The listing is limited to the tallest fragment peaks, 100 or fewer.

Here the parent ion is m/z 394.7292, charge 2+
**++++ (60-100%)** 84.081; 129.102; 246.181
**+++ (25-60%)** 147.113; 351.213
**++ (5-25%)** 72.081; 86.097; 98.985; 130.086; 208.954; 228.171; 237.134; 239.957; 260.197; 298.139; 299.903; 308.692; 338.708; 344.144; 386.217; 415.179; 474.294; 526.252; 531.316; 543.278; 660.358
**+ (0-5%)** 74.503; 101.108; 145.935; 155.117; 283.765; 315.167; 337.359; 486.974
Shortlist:
1. KADIDVK | 99%
Mods: none; Chemical formula: C34H61N9O12; Intensity explained: 77%; Backbone bonds with an ion: 4 of 6; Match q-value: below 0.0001; Source protein: Foldase protein PrsA (prsA, A0ABM5LUI5); Organism: Bacillus atrophaeus; Order not fixed by the main ion series: A2-D3, I4-D5
Fragment ions: {"84.081": "imm(K-NH3)", "129.102": "y1-H2O", "246.181": "y2", "147.113": "y1", "130.086": "y1-NH3", "386.217": "parent-NH3^2+", "543.278": "b5", "526.252": "b5-NH3", "72.081": "imm(V)", "228.171": "y2-H2O", "474.294": "y4", "86.097": "imm(L/I)", "660.358": "y6", "298.139": "b3-NH3", "344.144": "internal-DID", "101.108": "a1", "315.167": "b3"}

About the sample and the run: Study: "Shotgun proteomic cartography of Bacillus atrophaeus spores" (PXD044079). Sample: Bacillus atrophaeus ATCC 9372. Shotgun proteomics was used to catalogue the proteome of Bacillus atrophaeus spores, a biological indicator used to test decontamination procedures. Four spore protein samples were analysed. Conditions of this sample: strain: ATCC 9372; material: spores; extract: SDS-PAGE single band, trypsin digest. The peptides result from digestion with trypsin. The instrument in this experiment was Q Exactive HF.